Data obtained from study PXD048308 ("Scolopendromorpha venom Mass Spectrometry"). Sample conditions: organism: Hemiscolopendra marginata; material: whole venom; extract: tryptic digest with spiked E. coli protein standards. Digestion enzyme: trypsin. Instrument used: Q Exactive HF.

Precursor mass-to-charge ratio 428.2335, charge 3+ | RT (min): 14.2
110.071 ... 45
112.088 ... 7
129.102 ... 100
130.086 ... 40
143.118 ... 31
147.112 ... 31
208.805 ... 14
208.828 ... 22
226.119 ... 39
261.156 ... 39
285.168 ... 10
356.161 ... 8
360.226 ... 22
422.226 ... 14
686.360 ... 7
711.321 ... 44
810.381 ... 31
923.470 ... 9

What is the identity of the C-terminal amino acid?
K = lysine.

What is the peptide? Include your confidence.
RQHSSDVIVNK (high)

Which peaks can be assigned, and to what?
- 147.112: y1
- 261.156: y2
- 360.226: y3
- 285.168: b2
- 422.226: b3
- 711.321: b6
- 356.161: b6 2+
- 810.381: b7
- 923.470: b8
- 129.102: y1-H2O
- 130.086: y1-NH3
- 110.071: imm. H
- 112.088: imm. R-NH3

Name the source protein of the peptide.
Venom protein (A0A646QDJ2, Hemiscolopendra marginata), residues 142 to 152.

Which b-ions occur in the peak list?
b2, b3, b6, b7 and b8.

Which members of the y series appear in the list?
y1, y2 and y3.

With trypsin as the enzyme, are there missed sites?
1, on the C-terminal side of R1.